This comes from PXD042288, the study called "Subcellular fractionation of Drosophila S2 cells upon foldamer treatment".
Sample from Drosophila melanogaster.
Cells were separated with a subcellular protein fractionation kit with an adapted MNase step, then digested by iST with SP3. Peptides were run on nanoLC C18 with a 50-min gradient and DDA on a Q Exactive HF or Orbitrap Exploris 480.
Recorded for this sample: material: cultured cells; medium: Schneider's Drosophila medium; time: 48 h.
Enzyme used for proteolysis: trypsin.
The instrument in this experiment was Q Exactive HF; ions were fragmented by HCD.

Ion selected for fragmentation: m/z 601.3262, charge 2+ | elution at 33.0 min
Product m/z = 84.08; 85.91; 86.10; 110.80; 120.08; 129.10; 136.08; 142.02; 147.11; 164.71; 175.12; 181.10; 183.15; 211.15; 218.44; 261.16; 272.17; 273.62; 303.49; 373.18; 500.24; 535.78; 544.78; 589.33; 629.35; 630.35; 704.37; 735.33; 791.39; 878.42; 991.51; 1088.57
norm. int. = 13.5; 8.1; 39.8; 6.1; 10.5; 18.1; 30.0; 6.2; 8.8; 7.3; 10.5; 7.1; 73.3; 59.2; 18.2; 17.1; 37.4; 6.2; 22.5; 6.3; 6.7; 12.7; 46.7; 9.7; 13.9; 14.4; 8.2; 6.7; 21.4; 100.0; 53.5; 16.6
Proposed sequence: LPLSSDTQVNK, confident, 99%
Theoretical neutral mass: 1200.6350 Da
Precursor error: +2.4 ppm
Matched intensity: 69%
Source protein: CCR4-NOT transcription complex subunit 3 (Not3, Q7K126)
Taxon: Drosophila melanogaster
Observed mass: 1200.638 Da
Residues whose order the peaks leave open: S5-D6, T7-V9
Interpreted peaks:
84.08 → K-NH3 immonium
86.10 → L/I immonium
129.10 → y1-H2O
147.11 → y1
183.15 → a2
211.15 → b2
261.16 → y2
500.24 → internal PLSSD
535.78 → y10-H2O(2+)
544.78 → y10(2+)
589.33 → y5
791.39 → y7
878.42 → y8
991.51 → y9
1088.57 → y10